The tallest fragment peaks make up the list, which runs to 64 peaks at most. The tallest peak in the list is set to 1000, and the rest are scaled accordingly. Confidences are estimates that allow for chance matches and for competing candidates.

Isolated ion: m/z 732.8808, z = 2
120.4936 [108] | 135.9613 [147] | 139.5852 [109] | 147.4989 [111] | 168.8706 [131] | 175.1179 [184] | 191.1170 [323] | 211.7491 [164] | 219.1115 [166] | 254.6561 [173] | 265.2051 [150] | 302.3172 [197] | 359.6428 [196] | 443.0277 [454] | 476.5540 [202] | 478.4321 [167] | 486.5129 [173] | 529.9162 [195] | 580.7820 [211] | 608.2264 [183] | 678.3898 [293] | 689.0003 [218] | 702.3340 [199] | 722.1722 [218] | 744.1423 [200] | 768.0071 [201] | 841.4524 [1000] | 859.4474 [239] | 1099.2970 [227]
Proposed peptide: AFLEYYYLNLR (confidence 90%)
Molecular formula: C72H101N15O18; Mass error: +1.5 ppm; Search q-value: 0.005; Order not fixed by the main ion series: A1-F2, L3-Y5, Y7-L10
Annotated peaks:
  175.1179 y1
  678.3898 y5
  841.4524 y6
  219.1115 b2
  191.1170 a2

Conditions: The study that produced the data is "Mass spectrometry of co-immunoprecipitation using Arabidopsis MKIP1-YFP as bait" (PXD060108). The sample was prepared from Arabidopsis thaliana. Sample details: strain: Col-0; extract: anti-YFP co-immunoprecipitate. The peptides come from proteins digested with trypsin. These spectra were measured on Q Exactive. Charge deconvolution was applied to those fragments whose charge was readable.